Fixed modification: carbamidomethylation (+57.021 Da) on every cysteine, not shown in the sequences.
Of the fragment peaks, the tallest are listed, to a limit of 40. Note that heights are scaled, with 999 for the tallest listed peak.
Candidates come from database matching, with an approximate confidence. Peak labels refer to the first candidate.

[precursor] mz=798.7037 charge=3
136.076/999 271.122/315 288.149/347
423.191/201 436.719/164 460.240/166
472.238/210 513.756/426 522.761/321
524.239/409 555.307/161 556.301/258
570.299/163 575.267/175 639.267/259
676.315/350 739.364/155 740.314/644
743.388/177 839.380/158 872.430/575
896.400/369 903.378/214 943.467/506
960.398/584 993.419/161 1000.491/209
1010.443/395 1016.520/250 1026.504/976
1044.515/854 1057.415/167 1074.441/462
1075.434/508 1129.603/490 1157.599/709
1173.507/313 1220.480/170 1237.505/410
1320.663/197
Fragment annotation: Y immonium 136.076 | b10-H2O 1026.504 | b10 1044.515 | b11 1157.599 | y6 740.314 | y8 960.398 | b8 872.430 | b9 943.467 | a11 1129.603 | y9 1074.441 | b10-H2O²⁺ 513.756 | y10 1237.505 | y4 524.239 | y9-CH4SO 1010.443 | y8-CH4SO 896.400 | y6-CH4SO 676.315 | b2 288.149 | b10²⁺ 522.761 | b2-NH3 271.122 | y10-CH4SO 1173.507 | y5 639.267 | a10 1016.520 | y7 903.378 | b9²⁺ 472.238 | y3 423.191 | b12 1320.663 | b7 743.388 | y5-CH4SO 575.267 | y10-NH3 1220.480 | y9-NH3 1057.415 | y4-CH4SO 460.240 | b8²⁺ 436.719 | b11-H2O²⁺ 570.299 | b5 555.307 | y7-CH4SO 839.380
Potential peptides: {"MRPGLTSEATLYNGYTDTM[+15.9949]EK": 0.99}
Modifications: oxidation on M19; Elemental formula: C101H160N26O37S2; Monoisotopic mass: 2393.0879 Da; Precursor mass error: +0.6 ppm; Cleavages seen: 14 of 20; Neutral mass: 2393.089 Da; Residues the ladder does not order: M1-R2, P3-L5, T6-S7, M19-K21

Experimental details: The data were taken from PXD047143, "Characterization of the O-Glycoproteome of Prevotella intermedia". Sample species: Prevotella intermedia ATCC 25611 = DSM 20706. Proteins were proteolysed with trypsin. For these measurements the instrument was Orbitrap Fusion Lumos.